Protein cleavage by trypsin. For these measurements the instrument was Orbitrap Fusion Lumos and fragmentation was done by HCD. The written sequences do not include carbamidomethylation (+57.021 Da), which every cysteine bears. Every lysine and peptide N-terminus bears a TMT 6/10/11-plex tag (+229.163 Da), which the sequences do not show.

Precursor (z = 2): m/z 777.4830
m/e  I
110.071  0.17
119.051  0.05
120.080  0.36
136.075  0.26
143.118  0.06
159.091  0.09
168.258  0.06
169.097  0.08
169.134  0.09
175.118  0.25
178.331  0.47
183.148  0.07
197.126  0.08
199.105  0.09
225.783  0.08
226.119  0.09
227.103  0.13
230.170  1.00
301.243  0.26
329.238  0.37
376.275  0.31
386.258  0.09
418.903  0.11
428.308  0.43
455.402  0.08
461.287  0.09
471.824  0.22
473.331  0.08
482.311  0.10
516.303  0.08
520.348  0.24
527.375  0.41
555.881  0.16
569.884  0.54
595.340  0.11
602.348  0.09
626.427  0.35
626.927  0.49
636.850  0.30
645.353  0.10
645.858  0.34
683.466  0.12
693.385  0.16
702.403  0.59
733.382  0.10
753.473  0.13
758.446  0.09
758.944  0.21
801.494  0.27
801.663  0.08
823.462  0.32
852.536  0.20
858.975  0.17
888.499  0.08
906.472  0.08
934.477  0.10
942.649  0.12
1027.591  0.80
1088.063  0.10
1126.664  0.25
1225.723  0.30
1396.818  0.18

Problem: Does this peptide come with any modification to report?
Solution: No modification to report.

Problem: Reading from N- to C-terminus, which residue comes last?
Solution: It is arginine (R).

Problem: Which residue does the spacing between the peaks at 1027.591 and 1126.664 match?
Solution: Observed difference: 99.073. Matching residue: valine (V). Residue mass: 99.068.

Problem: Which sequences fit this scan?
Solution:
#1 VVVPEVPLGIFR, firm

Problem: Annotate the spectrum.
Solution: {"120.080": "imm. F", "175.118": "y_1", "230.170": "cleaved tag", "301.243": "a_1", "329.238": "b_1", "428.308": "b_2", "527.375": "b_3", "753.473": "b_5", "801.494": "y_7", "852.536": "b_6", "1027.591": "y_9", "1126.664": "y_10", "1225.723": "y_11"}

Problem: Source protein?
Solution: Bromodomain and WD repeat-containing protein 1 (BRWD1, Q9NSI6), residues 741 to 752.